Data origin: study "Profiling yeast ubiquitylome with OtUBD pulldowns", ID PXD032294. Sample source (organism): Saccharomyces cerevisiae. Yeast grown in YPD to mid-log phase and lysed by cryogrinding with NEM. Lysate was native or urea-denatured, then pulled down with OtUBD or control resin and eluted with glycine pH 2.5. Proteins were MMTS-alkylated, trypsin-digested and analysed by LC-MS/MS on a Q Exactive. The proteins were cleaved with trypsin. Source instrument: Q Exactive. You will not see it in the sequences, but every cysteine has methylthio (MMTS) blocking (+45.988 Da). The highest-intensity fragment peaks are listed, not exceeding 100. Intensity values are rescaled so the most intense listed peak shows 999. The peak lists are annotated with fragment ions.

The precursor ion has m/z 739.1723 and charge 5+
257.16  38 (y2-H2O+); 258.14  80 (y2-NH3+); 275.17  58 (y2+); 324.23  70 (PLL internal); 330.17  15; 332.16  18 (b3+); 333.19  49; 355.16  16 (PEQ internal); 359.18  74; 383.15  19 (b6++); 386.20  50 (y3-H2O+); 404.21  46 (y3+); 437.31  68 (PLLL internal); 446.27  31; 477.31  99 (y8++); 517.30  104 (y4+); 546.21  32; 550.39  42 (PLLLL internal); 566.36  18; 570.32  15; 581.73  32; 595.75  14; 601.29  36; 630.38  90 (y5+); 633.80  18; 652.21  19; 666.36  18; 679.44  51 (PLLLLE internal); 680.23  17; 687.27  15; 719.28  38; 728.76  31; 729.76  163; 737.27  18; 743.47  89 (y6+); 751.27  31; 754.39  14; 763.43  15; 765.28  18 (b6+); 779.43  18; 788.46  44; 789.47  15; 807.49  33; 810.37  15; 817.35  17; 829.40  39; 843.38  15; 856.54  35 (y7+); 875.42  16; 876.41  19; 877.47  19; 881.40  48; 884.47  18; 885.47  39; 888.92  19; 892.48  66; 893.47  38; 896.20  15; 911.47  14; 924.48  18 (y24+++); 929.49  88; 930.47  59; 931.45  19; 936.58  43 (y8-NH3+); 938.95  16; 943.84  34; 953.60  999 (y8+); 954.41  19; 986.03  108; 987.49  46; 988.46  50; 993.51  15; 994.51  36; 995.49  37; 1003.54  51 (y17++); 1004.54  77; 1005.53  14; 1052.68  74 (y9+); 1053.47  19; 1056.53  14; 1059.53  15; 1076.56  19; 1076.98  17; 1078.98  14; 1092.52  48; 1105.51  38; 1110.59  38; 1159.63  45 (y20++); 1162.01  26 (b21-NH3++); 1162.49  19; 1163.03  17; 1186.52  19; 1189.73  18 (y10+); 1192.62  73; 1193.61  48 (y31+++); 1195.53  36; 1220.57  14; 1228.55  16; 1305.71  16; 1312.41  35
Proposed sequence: IAM(ox)FCHVGPEQVVNVHDVNSTYHVPLLLLEQK
Certainty: 0.90
Modified residues: oxidation on M3 | Calculated mass: 3690.8361 Da | Mass error: -3.0 ppm | Species: Saccharomyces cerevisiae